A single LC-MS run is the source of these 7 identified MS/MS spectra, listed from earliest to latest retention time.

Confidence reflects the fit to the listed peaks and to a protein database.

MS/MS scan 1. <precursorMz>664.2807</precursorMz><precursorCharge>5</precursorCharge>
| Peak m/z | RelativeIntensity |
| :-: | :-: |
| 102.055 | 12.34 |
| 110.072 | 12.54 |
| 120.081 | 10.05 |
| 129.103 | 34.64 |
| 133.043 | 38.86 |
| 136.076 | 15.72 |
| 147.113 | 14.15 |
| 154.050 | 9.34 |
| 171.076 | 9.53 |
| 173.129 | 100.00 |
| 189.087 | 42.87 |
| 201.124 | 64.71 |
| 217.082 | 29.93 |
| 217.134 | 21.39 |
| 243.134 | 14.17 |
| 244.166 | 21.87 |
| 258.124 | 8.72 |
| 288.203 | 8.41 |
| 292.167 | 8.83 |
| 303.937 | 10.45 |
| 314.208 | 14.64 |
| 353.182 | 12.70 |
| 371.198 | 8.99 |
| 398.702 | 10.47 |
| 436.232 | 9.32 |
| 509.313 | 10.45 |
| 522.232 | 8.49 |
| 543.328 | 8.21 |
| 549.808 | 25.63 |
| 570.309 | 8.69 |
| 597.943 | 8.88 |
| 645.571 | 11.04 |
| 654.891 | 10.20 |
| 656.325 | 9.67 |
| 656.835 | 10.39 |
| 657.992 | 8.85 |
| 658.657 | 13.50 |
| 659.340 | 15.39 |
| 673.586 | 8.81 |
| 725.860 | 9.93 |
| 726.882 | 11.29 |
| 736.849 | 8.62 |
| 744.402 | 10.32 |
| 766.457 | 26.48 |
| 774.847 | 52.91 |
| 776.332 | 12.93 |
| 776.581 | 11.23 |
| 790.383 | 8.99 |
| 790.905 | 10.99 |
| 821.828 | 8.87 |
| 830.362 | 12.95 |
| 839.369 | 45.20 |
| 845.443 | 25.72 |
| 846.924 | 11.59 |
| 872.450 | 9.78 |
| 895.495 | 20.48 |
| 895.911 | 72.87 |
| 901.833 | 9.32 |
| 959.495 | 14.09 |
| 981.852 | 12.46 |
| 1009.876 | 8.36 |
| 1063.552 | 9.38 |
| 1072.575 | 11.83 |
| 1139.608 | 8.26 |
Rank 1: SEC[+57.0215]C[+57.0215]C[+57.0215]DGGRGWGPHC[+57.0215]EIC[+57.0215]PFEGTVAYKK
Confidence: 0.90
Error: +1.6 ppm; Backbone bonds with an ion: 7 of 27; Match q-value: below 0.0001; From protein: Fibrillin-1 (Fbn1, Q61554); Protein positions: 2363-2390; Measured neutral mass: 3316.367 Da
Peaks accounted for:
ion	m/z
y1	147.113
y4	509.313
y7	766.457
y8	895.495
y10	1139.608
y10 2+	570.309
b2	217.082
b17 2+	1009.876
b17 3+	673.586
y1-H2O	129.103
a2	189.087
immonium E	102.055
immonium H	110.072
immonium F	120.081
immonium C(cam)	133.043
immonium Y	136.076

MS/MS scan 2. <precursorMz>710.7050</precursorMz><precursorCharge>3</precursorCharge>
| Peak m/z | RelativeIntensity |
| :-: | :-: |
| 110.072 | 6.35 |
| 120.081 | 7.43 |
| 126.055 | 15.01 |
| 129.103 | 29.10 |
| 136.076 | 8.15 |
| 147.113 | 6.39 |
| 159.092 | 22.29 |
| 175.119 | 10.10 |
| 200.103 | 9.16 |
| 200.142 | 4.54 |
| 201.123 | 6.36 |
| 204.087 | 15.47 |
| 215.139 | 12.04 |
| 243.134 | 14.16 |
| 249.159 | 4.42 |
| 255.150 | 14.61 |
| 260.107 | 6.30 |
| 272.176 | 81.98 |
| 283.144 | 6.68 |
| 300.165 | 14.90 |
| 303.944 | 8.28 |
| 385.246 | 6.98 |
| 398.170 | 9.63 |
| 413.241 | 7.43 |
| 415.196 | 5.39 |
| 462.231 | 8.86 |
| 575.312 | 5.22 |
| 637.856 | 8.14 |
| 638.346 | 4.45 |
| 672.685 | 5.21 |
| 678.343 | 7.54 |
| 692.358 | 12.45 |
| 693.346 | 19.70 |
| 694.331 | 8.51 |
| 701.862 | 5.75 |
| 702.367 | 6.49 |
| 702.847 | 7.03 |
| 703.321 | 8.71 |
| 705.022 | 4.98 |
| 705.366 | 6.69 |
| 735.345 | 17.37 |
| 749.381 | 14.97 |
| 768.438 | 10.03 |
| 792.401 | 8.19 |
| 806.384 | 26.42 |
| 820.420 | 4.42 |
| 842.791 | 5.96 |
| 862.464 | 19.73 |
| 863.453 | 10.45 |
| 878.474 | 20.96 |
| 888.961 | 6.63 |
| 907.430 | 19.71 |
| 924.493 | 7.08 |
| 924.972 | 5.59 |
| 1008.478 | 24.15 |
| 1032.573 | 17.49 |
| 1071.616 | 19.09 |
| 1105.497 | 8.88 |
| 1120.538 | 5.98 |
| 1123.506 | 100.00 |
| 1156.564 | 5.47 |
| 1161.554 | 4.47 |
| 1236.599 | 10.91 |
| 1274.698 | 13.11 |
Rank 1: NPAAHC[+57.0215]GIVGFKPSYGLVSR
Confidence: 0.90
Error: +4.3 ppm; Backbone bonds with an ion: 6 of 19; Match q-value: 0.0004; From protein: Glutamyl-tRNA(Gln) amidotransferase subunit A, mitochondrial (Qrsl1, Q9CZN8); Protein positions: 195-214; Measured neutral mass: 2129.093 Da
Peaks accounted for:
ion	m/z
y1	175.119
y8	878.474
y15 2+	820.420
y16 2+	888.961
y17 2+	924.493
y19 3+	672.685
b3	283.144
a3	255.150
precursor-NH3 3+	705.022
immonium H	110.072
immonium F	120.081
immonium Y	136.076

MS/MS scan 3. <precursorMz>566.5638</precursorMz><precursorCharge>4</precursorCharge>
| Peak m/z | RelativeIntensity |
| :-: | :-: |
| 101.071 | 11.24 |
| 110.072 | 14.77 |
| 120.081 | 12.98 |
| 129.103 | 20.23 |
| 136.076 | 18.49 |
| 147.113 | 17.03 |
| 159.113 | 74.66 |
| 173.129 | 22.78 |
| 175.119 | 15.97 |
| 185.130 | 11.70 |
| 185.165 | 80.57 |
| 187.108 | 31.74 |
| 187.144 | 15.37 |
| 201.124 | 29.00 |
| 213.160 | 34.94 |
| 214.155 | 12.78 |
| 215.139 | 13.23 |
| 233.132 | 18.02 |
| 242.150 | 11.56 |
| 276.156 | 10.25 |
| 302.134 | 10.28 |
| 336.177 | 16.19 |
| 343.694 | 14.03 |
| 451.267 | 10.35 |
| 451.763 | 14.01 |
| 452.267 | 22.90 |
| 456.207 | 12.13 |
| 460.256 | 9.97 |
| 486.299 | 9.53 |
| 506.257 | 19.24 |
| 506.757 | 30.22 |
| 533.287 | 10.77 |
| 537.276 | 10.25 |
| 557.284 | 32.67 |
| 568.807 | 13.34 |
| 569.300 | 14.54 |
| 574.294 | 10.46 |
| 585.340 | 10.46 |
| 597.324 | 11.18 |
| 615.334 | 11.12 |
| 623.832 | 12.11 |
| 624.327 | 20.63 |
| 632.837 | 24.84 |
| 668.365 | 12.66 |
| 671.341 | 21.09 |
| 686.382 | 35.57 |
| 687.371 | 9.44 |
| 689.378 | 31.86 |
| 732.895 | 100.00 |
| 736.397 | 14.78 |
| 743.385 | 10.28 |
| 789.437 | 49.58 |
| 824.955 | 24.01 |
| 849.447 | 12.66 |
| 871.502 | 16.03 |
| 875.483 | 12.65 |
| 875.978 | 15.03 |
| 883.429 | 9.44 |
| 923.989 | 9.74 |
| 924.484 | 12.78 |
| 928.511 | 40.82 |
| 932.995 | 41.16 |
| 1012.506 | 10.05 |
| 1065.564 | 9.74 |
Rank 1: VLSVDTALSIQAHPNKELAEK
Confidence: 0.99
Error: +1.8 ppm; Backbone bonds with an ion: 13 of 20; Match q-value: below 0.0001; From protein: Mannose-6-phosphate isomerase (Mpi, Q924M7); Protein positions: 100-120; Measured neutral mass: 2262.226 Da
Peaks accounted for:
ion	m/z
y1	147.113
y2	276.156
y8	928.511
y9	1065.564
y9 2+	533.287
y10 2+	568.807
y11 2+	632.837
y12 2+	689.378
y13 2+	732.895
y14 2+	789.437
y15 2+	824.955
y16 2+	875.483
y17 2+	932.995
b2	213.160
b6	615.334
b7	686.382
b13 2+	668.365
y1-H2O	129.103
y11-H2O 2+	623.832
y11-NH3 2+	624.327
y17-H2O 2+	923.989
y17-NH3 2+	924.484
b6-H2O	597.324
a2	185.165
internal SV-CO	159.113
internal LS-CO	173.129
internal AL	185.130
internal SV	187.108
internal LS	201.124
internal IQ-CO	214.155
internal IQ	242.150
internal SVD	302.134
immonium Q	101.071
immonium H	110.072
y16 2+ isotope	875.978

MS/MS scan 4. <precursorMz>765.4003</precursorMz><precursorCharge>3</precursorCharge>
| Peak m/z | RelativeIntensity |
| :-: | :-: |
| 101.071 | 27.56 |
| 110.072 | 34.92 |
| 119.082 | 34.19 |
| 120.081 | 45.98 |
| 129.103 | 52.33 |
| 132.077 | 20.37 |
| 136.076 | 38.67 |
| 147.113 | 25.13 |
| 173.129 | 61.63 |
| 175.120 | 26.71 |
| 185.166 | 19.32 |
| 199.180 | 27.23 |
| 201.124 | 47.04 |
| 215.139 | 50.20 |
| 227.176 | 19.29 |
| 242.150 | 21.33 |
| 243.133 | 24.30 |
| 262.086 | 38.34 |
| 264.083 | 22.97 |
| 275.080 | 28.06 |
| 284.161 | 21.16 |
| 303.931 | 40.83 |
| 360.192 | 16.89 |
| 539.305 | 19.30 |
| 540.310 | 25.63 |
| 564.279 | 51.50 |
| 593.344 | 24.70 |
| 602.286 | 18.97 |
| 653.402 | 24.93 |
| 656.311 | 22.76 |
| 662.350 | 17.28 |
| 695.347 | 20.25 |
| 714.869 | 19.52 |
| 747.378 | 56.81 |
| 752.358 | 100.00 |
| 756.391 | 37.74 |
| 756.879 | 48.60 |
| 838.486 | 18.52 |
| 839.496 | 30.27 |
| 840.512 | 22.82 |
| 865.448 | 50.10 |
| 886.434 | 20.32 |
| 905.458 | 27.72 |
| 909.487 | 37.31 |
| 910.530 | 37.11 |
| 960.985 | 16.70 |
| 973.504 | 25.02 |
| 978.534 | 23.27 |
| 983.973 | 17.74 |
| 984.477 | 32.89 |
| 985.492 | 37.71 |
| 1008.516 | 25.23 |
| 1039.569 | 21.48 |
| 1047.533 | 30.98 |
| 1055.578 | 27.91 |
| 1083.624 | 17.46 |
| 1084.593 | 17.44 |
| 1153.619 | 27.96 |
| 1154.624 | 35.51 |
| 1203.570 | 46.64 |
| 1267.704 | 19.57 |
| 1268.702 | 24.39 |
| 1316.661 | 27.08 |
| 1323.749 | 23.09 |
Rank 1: TVMVGDRLDTDILLGSTC[+57.0215]SLK
Confidence: 0.90
Error: +5.8 ppm; Backbone bonds with an ion: 7 of 20; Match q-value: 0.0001; From protein: Glycerol-3-phosphate phosphatase (Pgp, Q8CHP8); Protein positions: 255-275; Measured neutral mass: 2293.179 Da
Peaks accounted for:
ion	m/z
y1	147.113
y6	695.347
y7	752.358
y8	865.448
y9	978.534
y19 2+	1047.533
b2	201.124
b11	1203.570
b11 2+	602.286
b12	1316.661
y1-H2O	129.103
y18-NH3 2+	973.504
a2	173.129

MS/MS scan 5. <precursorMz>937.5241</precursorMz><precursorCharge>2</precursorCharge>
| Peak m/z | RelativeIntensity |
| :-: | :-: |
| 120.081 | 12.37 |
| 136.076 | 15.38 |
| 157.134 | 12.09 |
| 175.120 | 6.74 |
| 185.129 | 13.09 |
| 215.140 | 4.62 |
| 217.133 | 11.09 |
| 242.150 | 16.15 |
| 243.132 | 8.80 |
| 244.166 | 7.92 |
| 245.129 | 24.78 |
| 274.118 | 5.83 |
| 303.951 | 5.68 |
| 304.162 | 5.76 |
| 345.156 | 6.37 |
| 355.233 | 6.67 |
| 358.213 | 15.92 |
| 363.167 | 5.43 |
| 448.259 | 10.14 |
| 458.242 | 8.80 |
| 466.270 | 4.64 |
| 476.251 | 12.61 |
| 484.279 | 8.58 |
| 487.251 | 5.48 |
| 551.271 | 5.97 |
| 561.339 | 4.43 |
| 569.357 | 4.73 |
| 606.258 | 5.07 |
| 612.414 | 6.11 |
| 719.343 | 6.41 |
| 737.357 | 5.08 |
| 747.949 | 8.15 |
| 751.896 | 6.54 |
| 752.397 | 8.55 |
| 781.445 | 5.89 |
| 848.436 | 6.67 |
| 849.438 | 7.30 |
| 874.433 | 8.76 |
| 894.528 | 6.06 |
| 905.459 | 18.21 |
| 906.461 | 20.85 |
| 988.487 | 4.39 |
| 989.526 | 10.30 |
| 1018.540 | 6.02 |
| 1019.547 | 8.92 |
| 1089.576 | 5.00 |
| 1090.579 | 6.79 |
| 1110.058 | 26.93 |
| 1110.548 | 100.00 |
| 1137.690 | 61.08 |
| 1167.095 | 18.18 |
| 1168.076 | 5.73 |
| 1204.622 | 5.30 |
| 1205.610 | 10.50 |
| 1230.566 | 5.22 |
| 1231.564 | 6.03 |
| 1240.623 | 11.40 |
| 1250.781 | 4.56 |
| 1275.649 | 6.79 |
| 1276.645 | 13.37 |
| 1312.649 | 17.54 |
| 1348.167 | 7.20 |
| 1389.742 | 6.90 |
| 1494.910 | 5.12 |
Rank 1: ESYPFLPTVIDGVVLPK
Confidence: 0.90
Error: +5.3 ppm; Backbone bonds with an ion: 5 of 16; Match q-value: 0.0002; From protein: Carboxylesterase 1D (Ces1d, Q8VCT4); Protein positions: 313-329; Measured neutral mass: 1873.034 Da
Peaks accounted for:
ion	m/z
y2	244.166
y6	612.414
y11	1137.690
y11 2+	569.357
y12	1250.781
y14	1494.910
y14 2+	747.949
b6	737.357
b5-H2O	606.258
b6-H2O	719.343
immonium F	120.081
immonium Y	136.076
Apparently also in the isolation window: ELLQLADALGPSIC[+57.0215]MLK, charge 2, m/z 936.51; its peaks: b4 484.279, y4 551.271, y11 1204.622, y12 1275.649

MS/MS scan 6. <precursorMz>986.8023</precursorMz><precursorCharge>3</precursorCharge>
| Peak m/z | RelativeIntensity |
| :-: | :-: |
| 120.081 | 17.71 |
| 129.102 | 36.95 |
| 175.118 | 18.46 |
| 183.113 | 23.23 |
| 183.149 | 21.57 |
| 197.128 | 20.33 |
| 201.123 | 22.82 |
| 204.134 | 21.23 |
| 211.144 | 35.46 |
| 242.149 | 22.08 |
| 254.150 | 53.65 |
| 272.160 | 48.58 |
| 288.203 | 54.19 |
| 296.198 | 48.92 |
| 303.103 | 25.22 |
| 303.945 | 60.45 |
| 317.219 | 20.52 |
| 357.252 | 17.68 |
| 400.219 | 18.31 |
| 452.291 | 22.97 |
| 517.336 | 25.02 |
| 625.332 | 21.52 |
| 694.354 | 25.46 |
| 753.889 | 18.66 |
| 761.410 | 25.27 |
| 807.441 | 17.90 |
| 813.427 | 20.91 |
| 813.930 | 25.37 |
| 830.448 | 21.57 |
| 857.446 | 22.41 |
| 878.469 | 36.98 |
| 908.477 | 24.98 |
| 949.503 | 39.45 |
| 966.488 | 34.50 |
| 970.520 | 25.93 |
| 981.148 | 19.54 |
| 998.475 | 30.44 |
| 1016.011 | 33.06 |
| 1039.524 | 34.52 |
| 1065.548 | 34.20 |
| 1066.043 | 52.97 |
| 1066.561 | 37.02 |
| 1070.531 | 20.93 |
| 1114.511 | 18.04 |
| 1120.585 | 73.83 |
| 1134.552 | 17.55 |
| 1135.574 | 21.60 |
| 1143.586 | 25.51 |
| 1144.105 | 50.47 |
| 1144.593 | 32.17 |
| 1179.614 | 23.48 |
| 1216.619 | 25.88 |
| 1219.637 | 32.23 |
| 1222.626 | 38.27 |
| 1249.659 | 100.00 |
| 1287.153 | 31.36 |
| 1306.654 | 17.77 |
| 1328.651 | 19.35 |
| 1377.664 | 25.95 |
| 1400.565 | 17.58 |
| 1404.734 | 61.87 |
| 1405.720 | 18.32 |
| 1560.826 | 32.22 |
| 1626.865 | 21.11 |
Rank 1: [+42.0106]-MEMEKEFEEIDKAGNWAAIYQDIR
Confidence: 0.90
Error: +9.3 ppm; Backbone bonds with an ion: 11 of 23; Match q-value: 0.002; From protein: Tyrosine-protein phosphatase non-receptor type 1 (Ptpn1, P35821); Protein positions: 1-24; Measured neutral mass: 2957.385 Da
Peaks accounted for:
ion	m/z
y1	175.118
y2	288.203
y5	694.354
y6	807.441
y7	878.469
y8	949.503
y9	1135.574
y11	1306.654
y12	1377.664
y19 2+	1134.552
y22 2+	1328.651
b2	303.103
immonium F	120.081
Apparently also in the isolation window: ITVVGVGQVGMAC[+57.0215]AISILGK, charge 2, m/z 987.05; its peaks: y2 204.134, y3 317.219, y5 517.336, y11 1120.585, y14 1404.734, y16 1560.826

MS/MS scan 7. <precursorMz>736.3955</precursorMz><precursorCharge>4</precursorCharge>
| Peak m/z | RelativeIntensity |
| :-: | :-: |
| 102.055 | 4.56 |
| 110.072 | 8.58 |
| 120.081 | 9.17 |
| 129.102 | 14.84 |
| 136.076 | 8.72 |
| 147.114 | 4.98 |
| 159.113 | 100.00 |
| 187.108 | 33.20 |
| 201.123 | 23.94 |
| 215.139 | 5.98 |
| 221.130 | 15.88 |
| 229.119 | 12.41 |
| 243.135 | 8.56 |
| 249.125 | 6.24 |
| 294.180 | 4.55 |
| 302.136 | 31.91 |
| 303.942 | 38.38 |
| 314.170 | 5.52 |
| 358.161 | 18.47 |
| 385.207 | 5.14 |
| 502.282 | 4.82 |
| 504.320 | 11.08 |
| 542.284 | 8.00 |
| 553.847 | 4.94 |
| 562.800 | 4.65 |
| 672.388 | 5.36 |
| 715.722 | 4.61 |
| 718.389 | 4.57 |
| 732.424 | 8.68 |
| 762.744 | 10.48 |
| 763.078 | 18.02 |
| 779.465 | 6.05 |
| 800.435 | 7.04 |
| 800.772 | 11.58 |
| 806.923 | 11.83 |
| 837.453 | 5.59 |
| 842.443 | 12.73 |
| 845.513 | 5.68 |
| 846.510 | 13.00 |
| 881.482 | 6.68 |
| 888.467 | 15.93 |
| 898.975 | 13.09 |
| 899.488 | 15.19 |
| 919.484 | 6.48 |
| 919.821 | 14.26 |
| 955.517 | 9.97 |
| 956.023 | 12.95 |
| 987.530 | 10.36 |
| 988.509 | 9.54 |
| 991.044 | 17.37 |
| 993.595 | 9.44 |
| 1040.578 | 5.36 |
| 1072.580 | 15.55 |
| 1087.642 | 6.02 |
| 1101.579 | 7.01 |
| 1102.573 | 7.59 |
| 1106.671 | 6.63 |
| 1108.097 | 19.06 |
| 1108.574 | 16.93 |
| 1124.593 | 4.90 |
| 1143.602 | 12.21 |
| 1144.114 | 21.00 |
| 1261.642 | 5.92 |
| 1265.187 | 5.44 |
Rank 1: SVDIEIAAYALLAHTLHHVSEGIPVMR
Confidence: 0.99
Error: +1.5 ppm; Backbone bonds with an ion: 17 of 26; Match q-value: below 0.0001; From protein: CD109 antigen (Cd109, Q8R422); Protein positions: 1141-1167; Measured neutral mass: 2941.553 Da
Peaks accounted for:
ion	m/z
y4	502.282
y6	672.388
y8	888.467
y9	987.530
y10	1124.593
y10 2+	562.800
y11	1261.642
y14 2+	806.923
y15 2+	842.443
y16 2+	898.975
y17 2+	955.517
y18 2+	991.044
y19 2+	1072.580
y20 2+	1108.097
y21 2+	1143.602
y21 3+	762.744
y22 3+	800.435
y25 3+	919.484
b2	187.108
b3	302.136
y4-NH3 2+	243.135
a2	159.113
internal DI-CO	201.123
internal TL	215.139
internal DI	229.119
internal EIA	314.170
internal DIE	358.161
internal EIAA	385.207
immonium E	102.055
immonium H	110.072
immonium Y	136.076
y21 3+ isotope	763.078
y22 3+ isotope	800.772
y25 3+ isotope	919.821
y17 2+ isotope	956.023
y21 2+ isotope	1144.114

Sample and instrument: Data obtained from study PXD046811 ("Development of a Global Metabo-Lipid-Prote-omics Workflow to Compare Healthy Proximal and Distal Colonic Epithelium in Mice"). The sample was sourced from Mus musculus. Sample details: genotype: wild type; health: healthy. The proteins underwent trypsin digestion. Fragmentation: HCD; instrument: Q Exactive HF-X.